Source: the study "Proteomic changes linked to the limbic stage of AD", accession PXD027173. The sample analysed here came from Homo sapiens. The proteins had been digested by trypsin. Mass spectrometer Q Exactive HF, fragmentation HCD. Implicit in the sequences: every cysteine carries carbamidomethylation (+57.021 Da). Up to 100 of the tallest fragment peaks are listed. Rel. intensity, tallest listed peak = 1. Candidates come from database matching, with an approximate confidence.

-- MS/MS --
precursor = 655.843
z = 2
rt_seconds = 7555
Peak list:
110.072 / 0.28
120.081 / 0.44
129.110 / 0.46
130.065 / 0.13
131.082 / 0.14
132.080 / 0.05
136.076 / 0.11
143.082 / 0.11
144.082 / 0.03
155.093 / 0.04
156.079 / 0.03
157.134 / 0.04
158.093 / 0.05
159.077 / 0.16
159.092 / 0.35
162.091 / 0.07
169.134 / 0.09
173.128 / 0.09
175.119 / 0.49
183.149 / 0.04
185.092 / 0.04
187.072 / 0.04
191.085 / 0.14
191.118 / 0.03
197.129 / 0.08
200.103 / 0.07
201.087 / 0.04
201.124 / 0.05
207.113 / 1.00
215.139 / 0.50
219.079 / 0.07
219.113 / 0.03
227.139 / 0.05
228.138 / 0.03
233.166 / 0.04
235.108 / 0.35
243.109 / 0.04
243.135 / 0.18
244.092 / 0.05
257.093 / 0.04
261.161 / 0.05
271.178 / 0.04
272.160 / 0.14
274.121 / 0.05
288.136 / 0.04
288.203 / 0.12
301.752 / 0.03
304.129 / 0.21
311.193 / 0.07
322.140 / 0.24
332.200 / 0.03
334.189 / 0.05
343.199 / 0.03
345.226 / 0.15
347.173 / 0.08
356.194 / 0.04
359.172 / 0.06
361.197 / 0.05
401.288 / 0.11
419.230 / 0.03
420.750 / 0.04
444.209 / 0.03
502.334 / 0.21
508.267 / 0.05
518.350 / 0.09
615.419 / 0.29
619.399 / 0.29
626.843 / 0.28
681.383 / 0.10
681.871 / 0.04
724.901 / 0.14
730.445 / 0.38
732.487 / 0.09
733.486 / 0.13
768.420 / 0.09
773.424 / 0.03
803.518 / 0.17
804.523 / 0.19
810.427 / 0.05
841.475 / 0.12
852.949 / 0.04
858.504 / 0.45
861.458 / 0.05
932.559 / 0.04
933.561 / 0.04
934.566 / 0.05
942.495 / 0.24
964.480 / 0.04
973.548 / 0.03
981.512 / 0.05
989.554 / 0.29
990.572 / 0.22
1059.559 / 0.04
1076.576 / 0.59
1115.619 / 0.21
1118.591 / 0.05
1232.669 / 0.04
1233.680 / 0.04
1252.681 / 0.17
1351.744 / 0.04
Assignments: Imm-F at 120.08 | y1-NH3 at 158.09 | y1 at 175.12 | internal SM-CO at 191.09 | internal LT-H2O at 197.13 | a2 at 207.11 | internal LT at 215.14 | internal SM at 219.08 | b2 at 235.11 | internal QD at 244.09 | y2-NH3 at 271.18 | y2 at 288.20 | b3-H2O at 304.13 | b3 at 322.14 | y3 at 401.29 | y7-H2O++ at 420.75 | y4 at 502.33 | y5 at 615.42 | y6 at 730.45 | y7-NH3 at 841.48 | y7 at 858.50 | y8 at 989.55 | y9-NH3 at 1059.56 | y9 at 1076.58
Putative peptide: SFSMQDLTLIR (near certain)
Mods: none
Elemental formula: C57H95N15O18S
Monoisotopic mass: 1309.6700 Da
Explained intensity: 48%
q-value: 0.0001
Precursor neutral mass: 1309.671 Da